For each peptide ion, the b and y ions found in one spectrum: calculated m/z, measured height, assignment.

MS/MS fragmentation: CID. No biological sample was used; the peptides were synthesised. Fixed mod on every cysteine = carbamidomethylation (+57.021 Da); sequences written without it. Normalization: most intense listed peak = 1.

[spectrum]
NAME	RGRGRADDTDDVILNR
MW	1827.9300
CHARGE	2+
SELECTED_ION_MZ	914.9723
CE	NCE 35
| m/z | abundance | assignment |
| ----- | ----- | ----- |
| 729.425 | 1.00 | y6 |
| 1060.527 | 0.61 | y9 |
| 769.418 | 0.61 | b7 |
| 1100.519 | 0.49 | b10 |
| 884.445 | 0.35 | b8 |
| 827.916 | 0.32 | b15^2 |
| 614.398 | 0.30 | y5 |
| 836.922 | 0.28 | y15^2 |
| 945.500 | 0.26 | y8 |
| 730.360 | 0.21 | y13^2 |
| 1215.546 | 0.10 | b11 |
| 808.411 | 0.03 | y14^2 |
| 583.354 | 0.03 | b5 |
| 550.763 | 0.03 | b10^2 |
| 844.452 | 0.03 | y7 |
| 654.391 | 0.03 | b6 |
| 370.231 | 0.02 | b3 |
| 1654.826 | 0.02 | b15 |
| 1175.554 | 0.02 | y10 |
| 1459.714 | 0.02 | y13 |
| 1246.591 | 0.01 | y11 |
| 985.492 | 0.01 | b9 |
| 608.277 | 0.01 | b11^2 |
| 515.330 | 0.01 | y4 |
| 427.252 | 0.01 | b4 |
| 402.246 | 0.01 | y3 |
| 1672.836 | 0.01 | y15 |
| 1402.692 | 0.01 | y12 |
| 1427.699 | 0.01 | b13 |
| 1615.815 | 0.01 | y14 |
| 289.162 | 0.01 | y2 |
| 530.767 | 0.01 | y9^2 |
| 1540.783 | 0.01 | b14 |
| 442.726 | 0.01 | b8^2 |
| 1314.615 | 0.01 | b12 |
| 588.281 | 0.01 | y10^2 |
| 701.850 | 0.01 | y12^2 |

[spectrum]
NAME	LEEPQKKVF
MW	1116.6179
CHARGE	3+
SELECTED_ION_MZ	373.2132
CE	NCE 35
| m/z | abundance | assignment |
| ----- | ----- | ----- |
| 502.774 | 1.00 | y8^2 |
| 438.253 | 0.32 | y7^2 |
| 243.134 | 0.27 | b2 |
| 166.086 | 0.09 | y1 |
| 325.205 | 0.08 | y5^2 |
| 521.345 | 0.05 | y4 |
| 265.155 | 0.04 | y2 |
| 476.777 | 0.04 | b8^2 |
| 197.128 | 0.03 | y3^2 |
| 746.456 | 0.03 | y6 |
| 393.250 | 0.03 | y3 |
| 469.229 | 0.01 | b4 |
| 427.243 | 0.01 | b7^2 |
| 373.732 | 0.01 | y6^2 |
| 649.403 | 0.01 | y5 |
| 261.176 | 0.01 | y4^2 |
| 363.195 | 0.01 | b6^2 |
| 853.478 | 0.01 | b7 |
| 597.288 | 0.01 | b5 |
| 725.383 | 0.01 | b6 |
| 372.177 | 0.01 | b3 |

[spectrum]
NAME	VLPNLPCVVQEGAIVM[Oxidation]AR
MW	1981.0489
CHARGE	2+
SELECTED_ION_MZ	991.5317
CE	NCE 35
| m/z | abundance | assignment |
| ----- | ----- | ----- |
| 885.456 | 1.00 | y16^2 |
| 1445.724 | 0.28 | y13 |
| 723.366 | 0.06 | y13^2 |
| 537.340 | 0.05 | b5 |
| 492.260 | 0.05 | y4 |
| 1377.719 | 0.04 | b13 |
| 779.908 | 0.04 | y14^2 |
| 862.445 | 0.04 | y8 |
| 941.997 | 0.03 | y17^2 |
| 733.403 | 0.03 | y7 |
| 605.344 | 0.03 | y5 |
| 1089.572 | 0.03 | y10 |
| 1490.804 | 0.03 | b14 |
| 424.255 | 0.02 | b4 |
| 1120.618 | 0.02 | b10 |
| 1589.872 | 0.02 | b15 |
| 1188.641 | 0.02 | y11 |
| 676.381 | 0.02 | y6 |
| 1249.661 | 0.02 | b11 |
| 893.491 | 0.02 | b8 |
| 393.191 | 0.02 | y3 |
| 1348.671 | 0.01 | y12 |
| 1558.808 | 0.01 | y14 |
| 1306.682 | 0.01 | b12 |
| 1807.944 | 0.01 | b17 |
| 1769.904 | 0.01 | y16 |
| 1736.907 | 0.01 | b16 |
| 634.392 | 0.01 | b6 |
| 794.423 | 0.01 | b7 |
| 545.290 | 0.01 | y10^2 |
| 1672.851 | 0.01 | y15 |

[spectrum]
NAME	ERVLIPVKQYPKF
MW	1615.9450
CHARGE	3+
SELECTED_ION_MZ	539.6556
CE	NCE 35
| m/z | abundance | assignment |
| ----- | ----- | ----- |
| 611.388 | 1.00 | b5 |
| 726.440 | 0.55 | b12^2 |
| 498.303 | 0.35 | b4 |
| 807.509 | 0.26 | b7 |
| 613.866 | 0.17 | b10^2 |
| 810.451 | 0.16 | y6 |
| 354.724 | 0.13 | b6^2 |
| 391.234 | 0.12 | y3 |
| 682.356 | 0.12 | y5 |
| 1006.572 | 0.10 | y8 |
| 554.297 | 0.07 | y4 |
| 662.393 | 0.06 | b11^2 |
| 405.729 | 0.06 | y6^2 |
| 935.604 | 0.06 | b8 |
| 666.408 | 0.06 | y11^2 |
| 294.181 | 0.05 | y2 |
| 532.335 | 0.04 | b9^2 |
| 744.458 | 0.04 | y12^2 |
| 909.519 | 0.04 | y7 |
| 166.086 | 0.03 | y1 |
| 306.197 | 0.02 | b5^2 |
| 1226.726 | 0.02 | b10 |
| 385.219 | 0.02 | b3 |
| 560.332 | 0.02 | y9^2 |
| 286.151 | 0.02 | b2 |
| 404.258 | 0.01 | b7^2 |
| 341.682 | 0.01 | y5^2 |
| 468.305 | 0.01 | b8^2 |
| 249.655 | 0.01 | b4^2 |
| 708.440 | 0.01 | b6 |
| 455.263 | 0.01 | y7^2 |
| 1063.662 | 0.01 | b9 |
| 196.121 | 0.01 | y3^2 |
| 1119.656 | 0.01 | y9 |
| 193.113 | 0.01 | b3^2 |
| 1331.809 | 0.01 | y11 |

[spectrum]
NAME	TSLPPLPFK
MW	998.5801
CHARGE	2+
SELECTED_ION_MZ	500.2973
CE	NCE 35
| m/z | abundance | assignment |
| ----- | ----- | ----- |
| 698.424 | 1.00 | y6 |
| 406.257 | 0.39 | y7^2 |
| 349.715 | 0.25 | y6^2 |
| 811.508 | 0.12 | y7 |
| 302.171 | 0.08 | b3 |
| 391.234 | 0.08 | y3 |
| 601.371 | 0.07 | y5 |
| 609.361 | 0.06 | b6 |
| 189.087 | 0.05 | b2 |
| 399.224 | 0.01 | b4 |
| 853.482 | 0.01 | b8 |
| 898.540 | 0.01 | y8 |
| 301.189 | 0.01 | y5^2 |
| 449.773 | 0.01 | y8^2 |
| 706.413 | 0.01 | b7 |
| 294.181 | 0.01 | y2 |
| 147.113 | 0.01 | y1 |
| 504.318 | 0.01 | y4 |

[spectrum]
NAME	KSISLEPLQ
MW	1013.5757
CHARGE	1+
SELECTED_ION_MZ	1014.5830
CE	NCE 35
| m/z | abundance | assignment |
| ----- | ----- | ----- |
| 658.377 | 1.00 | b6 |
| 868.514 | 0.67 | b8 |
| 357.213 | 0.13 | y3 |
| 886.488 | 0.07 | y8 |
| 529.334 | 0.06 | b5 |
| 686.372 | 0.05 | y6 |
| 755.430 | 0.05 | b7 |
| 486.256 | 0.04 | y4 |
| 799.456 | 0.03 | y7 |
| 599.340 | 0.01 | y5 |
| 329.218 | 0.01 | b3 |
| 416.250 | 0.01 | b4 |

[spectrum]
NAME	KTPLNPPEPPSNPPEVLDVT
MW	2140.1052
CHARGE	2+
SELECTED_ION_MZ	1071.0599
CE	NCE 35
| m/z | abundance | assignment |
| ----- | ----- | ----- |
| 1011.531 | 1.00 | b19^2 |
| 1264.642 | 0.67 | y12 |
| 877.478 | 0.60 | b8 |
| 869.461 | 0.56 | y8 |
| 1272.658 | 0.54 | b12 |
| 1587.790 | 0.43 | y15 |
| 961.997 | 0.31 | b18^2 |
| 904.483 | 0.20 | b17^2 |
| 847.941 | 0.14 | b16^2 |
| 1369.711 | 0.12 | b13 |
| 748.435 | 0.11 | b7 |
| 1158.615 | 0.11 | b11 |
| 554.330 | 0.10 | b5 |
| 983.504 | 0.08 | y9 |
| 651.382 | 0.07 | b6 |
| 536.295 | 0.06 | b10^2 |
| 974.531 | 0.05 | b9 |
| 1595.806 | 0.04 | b15 |
| 1694.875 | 0.04 | b16 |
| 798.407 | 0.03 | b15^2 |
| 1167.589 | 0.03 | y11 |
| 772.409 | 0.03 | y7 |
| 1701.833 | 0.03 | y16 |
| 1911.970 | 0.02 | y18 |
| 447.245 | 0.02 | y4 |
| 1490.737 | 0.02 | y14 |
| 440.287 | 0.02 | b4 |
| 1393.685 | 0.01 | y13 |
| 685.359 | 0.01 | b13^2 |
| 546.313 | 0.01 | y5 |
| 675.356 | 0.01 | y6 |
| 1466.764 | 0.01 | b14 |
| 334.161 | 0.01 | y3 |
| 1807.959 | 0.01 | b17 |
| 327.203 | 0.01 | b3 |
| 1814.917 | 0.01 | y17 |
| 1922.986 | 0.01 | b18 |
| 1071.583 | 0.01 | b10 |